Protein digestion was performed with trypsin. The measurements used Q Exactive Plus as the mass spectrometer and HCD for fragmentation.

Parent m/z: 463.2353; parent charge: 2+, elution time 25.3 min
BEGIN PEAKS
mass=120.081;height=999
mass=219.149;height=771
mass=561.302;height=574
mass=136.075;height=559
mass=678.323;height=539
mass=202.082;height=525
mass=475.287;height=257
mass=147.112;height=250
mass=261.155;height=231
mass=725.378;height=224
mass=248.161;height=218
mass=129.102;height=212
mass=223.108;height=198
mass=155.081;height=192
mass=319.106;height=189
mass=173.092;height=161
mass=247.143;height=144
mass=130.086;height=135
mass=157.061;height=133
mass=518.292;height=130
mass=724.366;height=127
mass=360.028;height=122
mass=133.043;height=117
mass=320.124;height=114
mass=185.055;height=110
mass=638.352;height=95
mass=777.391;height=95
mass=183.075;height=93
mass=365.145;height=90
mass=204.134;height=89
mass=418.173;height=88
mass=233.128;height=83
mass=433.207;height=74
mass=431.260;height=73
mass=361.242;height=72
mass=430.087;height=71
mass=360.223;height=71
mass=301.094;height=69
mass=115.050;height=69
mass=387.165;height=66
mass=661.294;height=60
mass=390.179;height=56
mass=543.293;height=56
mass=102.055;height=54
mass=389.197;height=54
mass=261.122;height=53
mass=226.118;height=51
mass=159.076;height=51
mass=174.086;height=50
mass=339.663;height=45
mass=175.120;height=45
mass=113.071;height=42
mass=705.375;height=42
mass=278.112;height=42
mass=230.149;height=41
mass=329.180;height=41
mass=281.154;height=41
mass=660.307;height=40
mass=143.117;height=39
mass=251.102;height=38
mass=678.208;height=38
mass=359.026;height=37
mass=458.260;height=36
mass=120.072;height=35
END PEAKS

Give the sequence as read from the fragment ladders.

The precursor appears at m/z 463.2353 with charge 2+; its neutral mass is 924.456 Da.

The y-ion series, read from the C-terminus, with a start of 19.018 (water plus a proton):
y1 147.112: +128.094 = K
y2 248.161: +101.049 = T
y3 361.242: +113.081 = L/I
y4 475.287: +114.045 = N
y5 638.352: +163.065 = Y
y6 725.378: +87.026 = S
From the last y ion up to MH+: 200.09 = a mass that would fit A + E

Reading, N- to C-terminus: (200.09 Da)SYNLTK (unresolved stretches are given as masses). Mass does not tell L from I, so L stands for either.

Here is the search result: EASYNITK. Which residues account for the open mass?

The gap of 200.09 is EA, calculated 200.080.
Calculated mass 924.455 Da; observed 924.456 Da.

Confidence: secure, 99%
Annotated peaks: {"y1+": 147.112, "y2+": 248.161, "y3+": 361.242, "y4+": 475.287, "y5+": 638.352, "y6+": 725.378, "y1-H2O+": 129.102, "y1-NH3+": 130.086, "y2-H2O+": 230.149, "y4-NH3+": 458.260, "b2-H2O+": 183.075, "b6-H2O+": 660.307, "b6-NH3+": 661.294, "a1+": 102.055, "a2+": 173.092, "int(NIT)": 329.180, "int(SYN)": 365.145, "immonium Y": 136.075}
Probably mixed in: FVC(+57.02)SAVNK/2 at m/z 462.73, with b2+ 247.143, y2+ 261.155, y3+ 360.223, y4+ 431.260, y5+ 518.292, y6+ 678.323, y7+ 777.391